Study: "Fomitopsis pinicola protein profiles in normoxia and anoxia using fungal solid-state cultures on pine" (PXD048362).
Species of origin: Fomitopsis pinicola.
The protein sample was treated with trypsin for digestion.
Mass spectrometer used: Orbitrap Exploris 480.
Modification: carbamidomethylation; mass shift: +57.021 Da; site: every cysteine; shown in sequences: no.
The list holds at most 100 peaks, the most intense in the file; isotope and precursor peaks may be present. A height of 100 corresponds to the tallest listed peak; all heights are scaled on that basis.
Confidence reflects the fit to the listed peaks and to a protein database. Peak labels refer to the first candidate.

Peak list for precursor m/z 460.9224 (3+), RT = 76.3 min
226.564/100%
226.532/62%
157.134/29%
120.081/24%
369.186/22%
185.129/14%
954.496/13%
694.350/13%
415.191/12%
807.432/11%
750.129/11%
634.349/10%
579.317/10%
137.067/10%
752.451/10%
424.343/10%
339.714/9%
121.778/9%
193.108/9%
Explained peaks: {"579.317": "y4", "694.350": "y5 +D", "807.432": "y6 +L", "954.496": "y7 +F", "634.349": "y10++ +ALE", "185.129": "b2 +LA", "157.134": "a2", "120.081": "F immonium"}
Proposed peptide: LALEFLDKFER (prob. 99%)
Mods: none
Formula: C65H101N15O18
Precursor mass error: +0.3 ppm
Explained intensity: 32%
Stretches of unproven order: L3-E4, K8-R11